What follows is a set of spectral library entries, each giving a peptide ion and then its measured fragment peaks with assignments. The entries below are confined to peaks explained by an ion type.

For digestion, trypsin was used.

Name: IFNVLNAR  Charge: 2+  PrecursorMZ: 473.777
72.081 / 0.22 [imm(V)]
86.096 / 1.00 [imm(L/I)]
87.055 / 0.04 [imm(N)]
120.081 / 0.42 [imm(F)]
158.093 / 0.02 [y1-NH3+]
175.119 / 0.11 [y1+]
186.087 / 0.01 [int. NA]
186.124 / 0.05 [int. NV-CO]
214.119 / 0.03 [int. NV]
233.165 / 0.25 [a2+]
246.156 / 0.01 [y2+]
261.158 / 0.08 [b2+]
262.118 / 0.04 [int. FN]
343.169 / 0.03 [y3-NH3+]
360.199 / 0.04 [y3+]
375.203 / 0.03 [b3+]
456.259 / 0.01 [b4-H2O+]
572.352 / 0.09 [y5+]
669.365 / 0.03 [y6-NH3+]
686.394 / 0.28 [y6+]
833.465 / 0.08 [y7+]
How sure: confident

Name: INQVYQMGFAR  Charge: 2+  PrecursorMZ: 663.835
101.071 / 0.45 [imm(Q)]
120.081 / 0.05 [imm(F)]
136.076 / 0.18 [imm(Y)]
175.118 / 0.13 [y1+]
200.139 / 0.16 [a2+]
211.107 / 0.09 [b2-NH3+]
228.134 / 0.39 [b2+]
229.132 / 0.02 [y2-NH3+]
243.108 / 0.21 [int. NQ]
246.157 / 0.03 [y2+]
292.129 / 0.04 [int. YQ]
328.198 / 0.04 [a3+]
339.166 / 0.13 [b3-NH3+]
342.177 / 0.10 [int. NQV]
356.193 / 0.35 [b3+]
438.238 / 0.03 [b4-NH3+]
450.246 / 0.20 [y4+]
455.259 / 0.04 [b4+]
564.263 / 0.03 [y5-NH3+]
581.287 / 0.23 [y5+]
709.345 / 0.22 [y6+]
855.378 / 0.04 [y7-NH3+]
872.407 / 1.00 [y7+]
971.480 / 0.41 [y8+]
1099.530 / 0.15 [y9+]
How sure: confident